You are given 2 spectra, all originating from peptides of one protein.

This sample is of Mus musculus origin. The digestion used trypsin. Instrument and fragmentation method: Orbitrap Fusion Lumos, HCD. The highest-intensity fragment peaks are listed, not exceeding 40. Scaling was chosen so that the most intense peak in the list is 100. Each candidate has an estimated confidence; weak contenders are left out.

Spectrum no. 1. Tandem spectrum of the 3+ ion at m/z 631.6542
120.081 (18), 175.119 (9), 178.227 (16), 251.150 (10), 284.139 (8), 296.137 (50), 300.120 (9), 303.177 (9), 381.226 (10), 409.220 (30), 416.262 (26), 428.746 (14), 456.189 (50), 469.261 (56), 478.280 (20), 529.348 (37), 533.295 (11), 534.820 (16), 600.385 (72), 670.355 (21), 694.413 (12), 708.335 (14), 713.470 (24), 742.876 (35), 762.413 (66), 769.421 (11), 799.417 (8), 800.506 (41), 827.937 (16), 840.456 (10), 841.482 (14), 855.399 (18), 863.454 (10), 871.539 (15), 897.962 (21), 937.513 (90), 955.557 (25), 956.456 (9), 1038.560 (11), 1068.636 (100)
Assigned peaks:
- y5, 533.295
- y6, 670.355
- y7, 769.421
- y8, 840.456
- y9, 937.513
- y9^2+, 469.261
- y10, 1038.560
- y14^2+, 742.876
- y15^2+, 799.417
- b3, 296.137
- b4, 409.220
- b7, 708.335
- b8, 855.399
- b9, 956.456
- a4, 381.226
- int PSD, 300.120
- immonium F, 120.081
Ranking: {"ASHLPSDFTPAVHASLDK": 0.99}

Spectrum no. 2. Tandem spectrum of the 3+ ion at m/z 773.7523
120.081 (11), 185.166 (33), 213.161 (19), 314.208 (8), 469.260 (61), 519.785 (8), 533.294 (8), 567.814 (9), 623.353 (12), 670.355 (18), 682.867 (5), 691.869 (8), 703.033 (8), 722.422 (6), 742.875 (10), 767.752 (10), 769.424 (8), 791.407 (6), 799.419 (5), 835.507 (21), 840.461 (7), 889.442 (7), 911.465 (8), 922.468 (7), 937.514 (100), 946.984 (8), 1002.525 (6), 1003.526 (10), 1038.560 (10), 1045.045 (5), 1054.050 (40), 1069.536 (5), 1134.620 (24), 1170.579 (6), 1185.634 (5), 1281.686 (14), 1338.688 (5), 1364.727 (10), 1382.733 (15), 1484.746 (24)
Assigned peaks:
- y5, 533.294
- y6, 670.355
- y7, 769.424
- y8, 840.461
- y9, 937.514
- y9^2+, 469.260
- y10, 1038.560
- y10^2+, 519.785
- y11, 1185.634
- y14, 1484.746
- y14^2+, 742.875
- y15^2+, 799.419
- y17^2+, 911.465
- y18^2+, 946.984
- y19^2+, 1003.526
- y20^2+, 1054.050
- y20^3+, 703.033
- b2, 213.161
- b3, 314.208
- b7, 722.422
- b8, 835.507
- b11, 1134.620
- b11^2+, 567.814
- b12, 1281.686
- b13, 1382.733
- b13^2+, 691.869
- y20-H2O^2+, 1045.045
- b13-H2O, 1364.727
- b13-H2O^2+, 682.867
- a2, 185.166
- precursor-H2O^3+, 767.752
- immonium F, 120.081
Ranking: {"LVTLASHLPSDFTPAVHASLDK": 0.99}

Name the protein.
Hemoglobin subunit alpha (HBA, P01966, Bos taurus).

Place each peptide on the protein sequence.
LVTLASHLPSDFTPAVHASLDK (107-128), ASHLPSDFTPAVHASLDK (111-128).

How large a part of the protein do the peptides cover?
Of 142 residues, they cover 22 (15%).